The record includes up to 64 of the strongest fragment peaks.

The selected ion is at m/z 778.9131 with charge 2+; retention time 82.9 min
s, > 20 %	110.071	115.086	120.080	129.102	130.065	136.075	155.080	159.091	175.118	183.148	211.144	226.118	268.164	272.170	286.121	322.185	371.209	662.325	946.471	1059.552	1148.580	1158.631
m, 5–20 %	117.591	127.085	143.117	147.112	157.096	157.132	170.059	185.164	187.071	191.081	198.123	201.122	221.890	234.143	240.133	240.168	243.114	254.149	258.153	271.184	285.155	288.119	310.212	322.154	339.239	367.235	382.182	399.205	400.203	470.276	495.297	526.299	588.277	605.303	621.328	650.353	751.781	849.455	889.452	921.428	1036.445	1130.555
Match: MGPLVLGNLGPGEFR
Confidence: very strong
Other contenders: none
Modified residues: none
Chemical formula: C70H113N19O19S
Precursor error: -4.1 ppm
Matched intensity: 43%
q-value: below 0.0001
Organism: Nitrospira moscoviensis
Residues whose order the peaks leave open: M1-P3, N8-L9, P11-E13
Fragment annotation: 175.118 [y1 +R], 322.185 [y2 +F], 605.303 [y5 +PGE], 662.325 [y6 +G], 889.452 [y8 +NL], 946.471 [y9 +G], 1059.552 [y10 +L], 1158.631 [y11 +V], 286.121 [b3 +MGP], 399.205 [b4 +L], 588.277 [y5-17], 371.209 [a4], 268.164 [internal GPL], 285.155 [internal LGN], 310.212 [internal PLV], 367.235 [internal GPLV], 120.080 [Imm-F]

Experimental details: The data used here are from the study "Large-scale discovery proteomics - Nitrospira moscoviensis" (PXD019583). The sample analysed here came from Nitrospira moscoviensis. The sample: run type: fraction series; strain: M-1; genome: NZ_CP011801.1; material: cells; medium: NOB mineral salts medium with nitrite; setting: membrane bioreactor, steady state; extract: soluble protein fraction, high pH reversed-phase fractionated; fraction: high pH fraction 6. Protease for the digest: trypsin. The mass spectrometer was Q Exactive.